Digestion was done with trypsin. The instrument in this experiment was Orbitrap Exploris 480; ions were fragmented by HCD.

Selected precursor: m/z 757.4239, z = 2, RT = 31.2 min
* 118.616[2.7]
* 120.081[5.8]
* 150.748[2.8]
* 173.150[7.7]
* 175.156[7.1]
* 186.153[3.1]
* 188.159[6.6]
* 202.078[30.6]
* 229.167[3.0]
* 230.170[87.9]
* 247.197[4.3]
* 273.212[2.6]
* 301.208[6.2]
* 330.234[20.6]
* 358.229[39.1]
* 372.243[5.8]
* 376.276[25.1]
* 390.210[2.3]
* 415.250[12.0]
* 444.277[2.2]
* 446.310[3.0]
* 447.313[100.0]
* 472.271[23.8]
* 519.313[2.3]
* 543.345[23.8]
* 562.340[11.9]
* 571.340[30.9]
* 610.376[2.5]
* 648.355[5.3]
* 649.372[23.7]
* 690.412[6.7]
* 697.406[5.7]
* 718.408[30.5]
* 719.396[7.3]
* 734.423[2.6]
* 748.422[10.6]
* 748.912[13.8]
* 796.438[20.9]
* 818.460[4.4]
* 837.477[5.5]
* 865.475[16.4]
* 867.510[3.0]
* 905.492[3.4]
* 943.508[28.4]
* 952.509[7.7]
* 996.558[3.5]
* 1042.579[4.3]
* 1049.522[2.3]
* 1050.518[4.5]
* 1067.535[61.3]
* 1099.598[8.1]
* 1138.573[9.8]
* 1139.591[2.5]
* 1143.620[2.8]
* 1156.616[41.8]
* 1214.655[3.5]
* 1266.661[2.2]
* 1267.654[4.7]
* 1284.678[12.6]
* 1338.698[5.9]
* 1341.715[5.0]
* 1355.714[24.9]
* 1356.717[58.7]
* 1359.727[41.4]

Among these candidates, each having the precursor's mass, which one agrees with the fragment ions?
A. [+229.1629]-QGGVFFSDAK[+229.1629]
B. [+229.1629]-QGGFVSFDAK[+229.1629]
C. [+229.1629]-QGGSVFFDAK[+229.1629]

A, that is, [+229.1629]-QGGVFFSDAK[+229.1629]. Number of matched b and y ions: 18 for A, 14 for B and 12 for C.

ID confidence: very strong, 99%
Interpreted peaks:
y2	447.313
tag ion	230.170
b8	1067.535
y9	1156.616
b1	358.229
b4	571.340
b5	718.408
y6	943.508
y1	376.276
b3	472.271
a4	543.345
y4	649.372
y5	796.438
a1	330.234
b6	865.475
p-NH3 2+	748.912
b2	415.250
y3	562.340
p-H2O 2+	748.422
b9	1138.573
y8	1099.598
b7	952.509
a5	690.412
F immonium	120.081
a6	837.477
b8-NH3	1050.518
y7	1042.579
y9-NH3	1139.591
b8-H2O	1049.522
y5-NH3 2+	390.210
a3	444.277